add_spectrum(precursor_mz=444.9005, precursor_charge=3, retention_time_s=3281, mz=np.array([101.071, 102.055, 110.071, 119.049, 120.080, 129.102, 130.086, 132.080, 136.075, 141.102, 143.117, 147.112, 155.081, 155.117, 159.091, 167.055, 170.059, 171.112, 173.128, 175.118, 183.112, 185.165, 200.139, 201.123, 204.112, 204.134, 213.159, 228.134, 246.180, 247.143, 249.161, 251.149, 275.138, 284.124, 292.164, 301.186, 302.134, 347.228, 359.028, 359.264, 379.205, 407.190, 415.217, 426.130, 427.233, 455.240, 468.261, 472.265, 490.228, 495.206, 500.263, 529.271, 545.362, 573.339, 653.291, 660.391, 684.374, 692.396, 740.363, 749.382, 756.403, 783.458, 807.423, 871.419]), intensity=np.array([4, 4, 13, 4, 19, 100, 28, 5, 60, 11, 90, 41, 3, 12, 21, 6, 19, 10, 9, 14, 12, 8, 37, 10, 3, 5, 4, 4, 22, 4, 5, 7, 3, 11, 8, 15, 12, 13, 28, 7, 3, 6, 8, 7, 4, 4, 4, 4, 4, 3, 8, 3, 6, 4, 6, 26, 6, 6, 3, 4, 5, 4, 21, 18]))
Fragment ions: y1-H2O at 129.10; y1-NH3 at 130.09; Y immonium at 136.08; a2 at 143.12; y1 at 147.11; b2 at 171.11; y2 at 246.18; y3 at 347.23; internal-YKD at 407.19; internal-DYM(ox) at 426.13; y8-CH4SO++ at 468.26; y8++ at 500.26; y6-CH4SO at 692.40; b6 at 740.36; y7-CH4SO at 807.42; y7 at 871.42
Peptide call: GLYKDYM(ox)VTVK - 99%
Chemical formula: C61H97N13O18S
Monoisotopic mass: 1331.6795 Da
Precursor error: +0.1 ppm
Share of listed intensity explained: 51%
Backbone bonds with an ion: 7 of 10
Protein: ATP1B (MEDL_63627, A0A8S3V676)
Taxon: Mytilus edulis
Measured neutral mass: 1331.680 Da
Order taken from the database: G1-L2, D5-Y6, M7-V8

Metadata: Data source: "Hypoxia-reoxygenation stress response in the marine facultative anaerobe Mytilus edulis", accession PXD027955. The sample material stems from Mytilus edulis. Conditions of this sample: material: digestive gland mitochondria; extract: phosphoprotein enrichment; treatment: normoxic control. Proteolysis: trypsin. Data acquired on Q Exactive.